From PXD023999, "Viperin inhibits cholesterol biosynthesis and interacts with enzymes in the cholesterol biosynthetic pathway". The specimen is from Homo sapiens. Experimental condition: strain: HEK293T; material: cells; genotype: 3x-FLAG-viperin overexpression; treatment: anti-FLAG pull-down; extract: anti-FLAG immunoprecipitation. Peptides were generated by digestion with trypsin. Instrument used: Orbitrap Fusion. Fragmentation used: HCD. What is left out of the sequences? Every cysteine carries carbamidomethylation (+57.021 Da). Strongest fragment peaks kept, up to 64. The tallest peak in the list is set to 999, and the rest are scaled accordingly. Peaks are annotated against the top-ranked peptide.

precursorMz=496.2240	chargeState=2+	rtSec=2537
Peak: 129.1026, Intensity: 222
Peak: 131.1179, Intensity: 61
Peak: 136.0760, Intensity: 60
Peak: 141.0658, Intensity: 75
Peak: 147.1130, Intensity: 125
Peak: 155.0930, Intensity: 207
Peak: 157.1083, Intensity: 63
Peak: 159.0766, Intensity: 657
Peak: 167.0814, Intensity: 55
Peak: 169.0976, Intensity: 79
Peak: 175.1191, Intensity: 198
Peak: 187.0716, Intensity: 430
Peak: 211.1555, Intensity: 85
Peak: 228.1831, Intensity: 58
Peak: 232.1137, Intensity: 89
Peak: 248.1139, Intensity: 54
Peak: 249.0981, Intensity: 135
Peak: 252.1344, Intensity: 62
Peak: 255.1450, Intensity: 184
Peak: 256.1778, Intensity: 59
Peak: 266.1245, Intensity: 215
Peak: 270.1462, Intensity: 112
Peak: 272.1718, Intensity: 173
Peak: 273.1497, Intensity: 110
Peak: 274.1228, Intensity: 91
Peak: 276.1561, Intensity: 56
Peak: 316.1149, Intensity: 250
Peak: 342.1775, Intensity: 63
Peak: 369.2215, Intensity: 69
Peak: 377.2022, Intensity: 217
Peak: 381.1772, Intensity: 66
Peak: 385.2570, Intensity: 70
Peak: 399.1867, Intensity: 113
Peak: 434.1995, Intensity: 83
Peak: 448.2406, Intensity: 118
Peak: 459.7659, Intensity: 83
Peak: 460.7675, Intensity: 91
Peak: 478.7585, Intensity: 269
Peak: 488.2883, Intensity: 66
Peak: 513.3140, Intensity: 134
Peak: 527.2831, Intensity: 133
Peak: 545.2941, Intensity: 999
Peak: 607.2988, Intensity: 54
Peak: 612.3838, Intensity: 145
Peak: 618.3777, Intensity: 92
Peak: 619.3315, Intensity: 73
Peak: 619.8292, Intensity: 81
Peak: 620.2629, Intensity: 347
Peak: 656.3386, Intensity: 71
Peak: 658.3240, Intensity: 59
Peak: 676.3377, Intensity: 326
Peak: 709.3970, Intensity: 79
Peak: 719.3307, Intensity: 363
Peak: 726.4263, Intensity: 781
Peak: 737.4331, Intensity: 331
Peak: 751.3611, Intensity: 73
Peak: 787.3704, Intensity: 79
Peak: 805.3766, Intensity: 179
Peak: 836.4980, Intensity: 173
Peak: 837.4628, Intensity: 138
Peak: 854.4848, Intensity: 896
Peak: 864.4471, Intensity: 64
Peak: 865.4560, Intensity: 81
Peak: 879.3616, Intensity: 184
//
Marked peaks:
y1 +K: 147.1130
y2 +E: 276.1561
y3 +T: 377.2022
y4 +A: 448.2406
y5 +P: 545.2941
y5^2+: 273.1497
y6 +M: 676.3377
y7 +E: 805.3766
b2 +DA: 187.0716
b3 +E: 316.1149
y1-H2O: 129.1026
y5-H2O: 527.2831
y6-H2O: 658.3240
y7-H2O: 787.3704
a2: 159.0766
int PAT-H2O: 252.1344
int PAT: 270.1462
int PATE: 399.1867
Best hit: DAEMPATEK, 0.99
Elemental formula: C40H66N10O17S
Error: +0.6 ppm
Cleavages seen: 7 of 8
Protein: Filamin-A (FLNA, P21333)
Residues: 25-33
Precursor neutral mass: 990.433 Da
Probably mixed in: HQNVQLPR, 2+, precursor 496.28. Ions: y1 175.1191, b2 266.1245, y2 272.1718, y3 385.2570, y4 513.3140, b5 607.2988, y5 612.3838, y6 726.4263, y7 854.4848